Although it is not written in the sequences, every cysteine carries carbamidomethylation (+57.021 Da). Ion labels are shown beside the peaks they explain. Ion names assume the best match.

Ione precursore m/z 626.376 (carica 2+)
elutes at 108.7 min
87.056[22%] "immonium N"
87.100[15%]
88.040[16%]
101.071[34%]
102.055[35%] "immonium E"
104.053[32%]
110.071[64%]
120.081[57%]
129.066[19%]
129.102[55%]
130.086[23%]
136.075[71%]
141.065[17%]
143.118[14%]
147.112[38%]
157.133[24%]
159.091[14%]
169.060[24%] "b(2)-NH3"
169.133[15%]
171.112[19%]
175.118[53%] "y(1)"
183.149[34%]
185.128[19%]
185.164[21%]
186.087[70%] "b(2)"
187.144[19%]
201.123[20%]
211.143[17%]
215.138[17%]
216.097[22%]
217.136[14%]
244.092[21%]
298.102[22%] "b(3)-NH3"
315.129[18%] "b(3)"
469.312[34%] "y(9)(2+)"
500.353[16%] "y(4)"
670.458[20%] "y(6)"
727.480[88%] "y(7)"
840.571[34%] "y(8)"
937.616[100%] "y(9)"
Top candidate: ANEPLGGLVLIR - confident
Backbone bonds with an ion: 7 of 11 | From protein: Zgc:152891 (zgc:152891, A0A671UZ76) | Species: Sparus aurata | Observed mass: 1250.737 Da

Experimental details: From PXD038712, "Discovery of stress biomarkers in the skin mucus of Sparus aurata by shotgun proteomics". This sample is of Sparus aurata origin. Sample details: material: skin mucus; treatment: hypoxia. Proteolysis was carried out with trypsin. The instrument was Q Exactive.